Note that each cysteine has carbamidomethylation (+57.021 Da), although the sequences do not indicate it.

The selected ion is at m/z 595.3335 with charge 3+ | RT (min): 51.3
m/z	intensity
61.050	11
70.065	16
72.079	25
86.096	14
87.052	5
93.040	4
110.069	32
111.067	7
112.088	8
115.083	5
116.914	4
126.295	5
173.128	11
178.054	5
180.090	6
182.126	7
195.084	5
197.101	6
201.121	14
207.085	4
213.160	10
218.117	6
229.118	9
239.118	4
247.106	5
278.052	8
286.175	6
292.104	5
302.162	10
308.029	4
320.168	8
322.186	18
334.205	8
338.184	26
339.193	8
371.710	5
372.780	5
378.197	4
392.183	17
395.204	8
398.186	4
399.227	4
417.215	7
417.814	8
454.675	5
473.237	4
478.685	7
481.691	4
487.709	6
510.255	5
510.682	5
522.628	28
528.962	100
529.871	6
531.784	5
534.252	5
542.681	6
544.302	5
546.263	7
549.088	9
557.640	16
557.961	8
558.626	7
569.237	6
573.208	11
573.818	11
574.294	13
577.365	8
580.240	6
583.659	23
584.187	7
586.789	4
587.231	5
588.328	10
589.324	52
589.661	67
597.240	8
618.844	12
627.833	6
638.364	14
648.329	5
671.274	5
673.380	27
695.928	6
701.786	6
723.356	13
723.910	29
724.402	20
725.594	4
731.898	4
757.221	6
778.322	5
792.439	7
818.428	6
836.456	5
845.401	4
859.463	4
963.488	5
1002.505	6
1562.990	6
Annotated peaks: y2 (322.19), y9++ (531.78), y10++ (588.33), y12++ (673.38), y13++ (723.91), y14++ (792.44), b2 (201.12), b3 (338.18), b14++ (731.90), b3-H2O (320.17), a2 (173.13), precursor-H2O+++ (589.32), precursor-NH3+++ (589.66), Imm-P (70.07), Imm-V (72.08), Imm-L/I (86.10), Imm-H (110.07), Imm-R-NH3 (112.09)
Sequence: LSHTAVLTVGTRPEFR, 90%
Precursor error: +2.6 ppm
Bonds covered: 6 of 15
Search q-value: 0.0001
Observed mass: 1782.979 Da
Residues whose order the peaks leave open: L1-S2, A5-V6, T8-E14, F15-R16

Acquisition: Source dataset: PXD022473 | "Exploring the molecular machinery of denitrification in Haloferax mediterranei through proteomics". Species of origin: Haloferax mediterranei ATCC 33500. Sample conditions: strain: R-4 (ATCC 33500); material: membrane fraction (detergent micelles); genotype: wild type; treatment: anaerobic with 50 mM nitrate (denitrifying); time: 6 days anaerobic incubation; medium: 20% salt water with 0.5% yeast extract; extract: Triton X-100 solubilised membrane proteins; method: reversed-phase peptide LC, positive ESI QTOF, Auto MS/MS. The peptides result from digestion with trypsin. Fragmentation was done with CID.